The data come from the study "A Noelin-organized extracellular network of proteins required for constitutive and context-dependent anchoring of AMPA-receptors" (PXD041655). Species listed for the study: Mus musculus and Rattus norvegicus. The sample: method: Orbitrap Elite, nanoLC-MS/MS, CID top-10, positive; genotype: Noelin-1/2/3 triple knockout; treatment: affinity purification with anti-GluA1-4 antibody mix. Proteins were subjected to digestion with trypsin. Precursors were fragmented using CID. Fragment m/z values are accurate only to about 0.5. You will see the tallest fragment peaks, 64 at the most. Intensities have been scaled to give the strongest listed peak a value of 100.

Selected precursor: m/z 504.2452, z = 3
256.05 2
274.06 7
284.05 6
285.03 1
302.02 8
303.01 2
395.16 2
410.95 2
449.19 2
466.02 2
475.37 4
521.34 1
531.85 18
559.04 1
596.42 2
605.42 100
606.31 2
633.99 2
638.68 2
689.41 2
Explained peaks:
y6	689.41
y8++ +EM	475.37
y9++ +I	531.85
y10++ +F	605.42
b2 +DW	302.02
y10-H2O++	596.42
b2-H2O	284.05
a2	274.06
Proposed sequence: DWFIEMPTESKK - 0.90
Precursor mass error: -2.4 ppm; Intensity explained: 88%; Bond coverage: 4 of 11; Neutral mass: 1509.714 Da; Order not shown by the fragments: D1-W2, E5-M6, P7-K12